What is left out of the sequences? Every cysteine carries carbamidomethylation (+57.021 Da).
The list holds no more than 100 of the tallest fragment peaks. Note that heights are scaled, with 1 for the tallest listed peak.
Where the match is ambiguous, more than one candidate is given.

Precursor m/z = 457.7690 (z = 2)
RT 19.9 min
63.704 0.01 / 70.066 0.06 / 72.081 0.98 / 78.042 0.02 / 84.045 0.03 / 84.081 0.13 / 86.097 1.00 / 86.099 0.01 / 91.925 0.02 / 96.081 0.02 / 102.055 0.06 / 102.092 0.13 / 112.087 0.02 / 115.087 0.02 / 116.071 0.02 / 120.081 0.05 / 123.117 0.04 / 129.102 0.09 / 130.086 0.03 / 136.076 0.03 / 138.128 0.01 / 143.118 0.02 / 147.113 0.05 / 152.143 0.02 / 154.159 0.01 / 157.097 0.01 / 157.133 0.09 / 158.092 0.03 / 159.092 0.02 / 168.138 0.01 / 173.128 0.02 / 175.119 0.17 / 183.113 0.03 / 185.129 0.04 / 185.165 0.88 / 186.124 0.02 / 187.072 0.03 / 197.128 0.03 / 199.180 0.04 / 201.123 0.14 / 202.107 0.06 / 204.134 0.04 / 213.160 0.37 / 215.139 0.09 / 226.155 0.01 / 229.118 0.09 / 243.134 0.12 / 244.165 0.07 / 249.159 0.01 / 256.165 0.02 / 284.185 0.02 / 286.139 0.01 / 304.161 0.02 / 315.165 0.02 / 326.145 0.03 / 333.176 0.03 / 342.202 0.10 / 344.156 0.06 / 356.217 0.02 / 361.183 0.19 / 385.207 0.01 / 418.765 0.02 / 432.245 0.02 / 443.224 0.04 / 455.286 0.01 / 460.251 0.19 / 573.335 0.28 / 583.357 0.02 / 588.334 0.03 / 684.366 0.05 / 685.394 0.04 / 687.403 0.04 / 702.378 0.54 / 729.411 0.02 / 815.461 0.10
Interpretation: VLELVGER (confidence 0.99)
Molecular formula: C40H71N11O13
Protein match: Conserved protein (MTH_1675, O27711)
Residues: 19-26
Observed mass: 913.523 Da
Explained peaks: 86.10 imm L/I | 72.08 imm V | 185.17 a2 | 702.38 y6 | 213.16 b2 | 573.34 y5 | 460.25 y4 | 361.18 y3 | 175.12 y1 | 243.13 LE internal | 815.46 y7 | 342.20 b3 | 129.10 VG-CO internal | 215.14 LE-CO internal | 102.06 imm E | 344.16 y3-NH3 | 684.37 y6-H2O | 443.22 y4-NH3 | 158.09 y1-NH3 | 84.05 imm E-H2O | 187.07 GE internal | 356.22 LEL internal | 112.09 imm R-NH3 | 304.16 y2 | 157.10 VG internal | 455.29 b4 | 286.14 VGE internal

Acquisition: The peptides come from proteins digested with trypsin. Acquired on Q Exactive with HCD.